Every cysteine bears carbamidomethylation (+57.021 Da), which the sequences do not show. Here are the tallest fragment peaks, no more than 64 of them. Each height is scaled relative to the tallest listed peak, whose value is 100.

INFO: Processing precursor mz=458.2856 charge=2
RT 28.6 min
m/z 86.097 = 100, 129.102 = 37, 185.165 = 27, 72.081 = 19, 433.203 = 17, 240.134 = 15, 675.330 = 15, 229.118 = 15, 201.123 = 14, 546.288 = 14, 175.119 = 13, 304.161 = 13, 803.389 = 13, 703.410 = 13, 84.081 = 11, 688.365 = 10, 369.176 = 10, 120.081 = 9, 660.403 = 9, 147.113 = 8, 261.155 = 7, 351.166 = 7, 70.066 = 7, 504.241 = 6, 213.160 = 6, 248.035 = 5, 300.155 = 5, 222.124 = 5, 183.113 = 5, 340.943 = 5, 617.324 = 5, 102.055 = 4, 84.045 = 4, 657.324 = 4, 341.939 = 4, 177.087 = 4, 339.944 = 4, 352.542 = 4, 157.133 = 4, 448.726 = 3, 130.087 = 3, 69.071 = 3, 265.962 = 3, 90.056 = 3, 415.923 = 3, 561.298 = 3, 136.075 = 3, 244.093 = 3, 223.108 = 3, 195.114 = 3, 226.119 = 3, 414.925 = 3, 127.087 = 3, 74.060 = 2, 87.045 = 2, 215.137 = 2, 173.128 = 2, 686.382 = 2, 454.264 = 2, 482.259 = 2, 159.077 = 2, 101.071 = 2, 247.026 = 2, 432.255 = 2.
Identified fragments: none made
Possible identities: no confident match

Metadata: Sample: Homo sapiens. For digestion, trypsin was used. The spectra come from Q Exactive HF, and fragmentation was by HCD.